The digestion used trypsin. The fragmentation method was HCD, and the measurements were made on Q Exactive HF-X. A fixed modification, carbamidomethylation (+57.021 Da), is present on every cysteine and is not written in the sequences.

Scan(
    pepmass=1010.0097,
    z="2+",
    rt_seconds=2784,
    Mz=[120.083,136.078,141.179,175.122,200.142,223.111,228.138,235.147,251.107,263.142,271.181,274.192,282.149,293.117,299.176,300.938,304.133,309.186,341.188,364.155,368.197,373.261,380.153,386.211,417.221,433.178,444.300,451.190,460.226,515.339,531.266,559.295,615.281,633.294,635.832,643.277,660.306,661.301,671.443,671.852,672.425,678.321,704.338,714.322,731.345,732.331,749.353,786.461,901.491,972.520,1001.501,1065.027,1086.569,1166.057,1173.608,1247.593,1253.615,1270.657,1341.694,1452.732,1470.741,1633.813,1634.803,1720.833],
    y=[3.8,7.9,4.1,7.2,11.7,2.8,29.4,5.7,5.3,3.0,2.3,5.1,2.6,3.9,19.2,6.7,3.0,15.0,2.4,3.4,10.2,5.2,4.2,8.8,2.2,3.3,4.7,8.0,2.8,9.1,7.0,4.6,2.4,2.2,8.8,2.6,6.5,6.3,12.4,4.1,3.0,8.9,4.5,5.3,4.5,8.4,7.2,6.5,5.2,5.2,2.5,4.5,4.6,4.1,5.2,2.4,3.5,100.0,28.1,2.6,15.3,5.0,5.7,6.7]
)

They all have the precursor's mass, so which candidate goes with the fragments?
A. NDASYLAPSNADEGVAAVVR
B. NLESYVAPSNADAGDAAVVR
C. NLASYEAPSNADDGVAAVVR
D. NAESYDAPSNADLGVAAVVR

Answer C: NLASYEAPSNADDGVAAVVR.

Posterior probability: 0.99
Peak annotations: 1270.657: y13+; 228.138: b2+; 1341.694: y14+; 299.176: b3+; 1470.741: y15+; 200.142: a2+; 368.197: b4-H2O+; 515.339: y5+; 678.321: b6+; 635.832: y13++; 386.211: b4+; 732.331: b7-NH3+; 451.190: int(ASYE); 136.078: imm(Y); 175.122: y1+; 749.353: b7+; 531.266: b5-H2O+; 1720.833: y17+; 660.306: b6-H2O+; 786.461: y8+; 661.301: b6-NH3+; 1634.803: y16+ M+1; 251.107: int(SY); 373.261: y3+; 1173.608: y12+; 901.491: y9+; 972.520: y10+; 274.192: y2+; 1633.813: y16+; 444.300: y4+; 1086.569: y11+; 731.345: b7-H2O+; 380.153: int(SYE); 293.117: int(YE); 1253.615: y13-NH3+; 364.155: int(YEA); 223.111: int(SY-CO); 282.149: b3-NH3+; 1452.732: y15-H2O+; 1001.501: precursor-NH3++; 271.181: a3+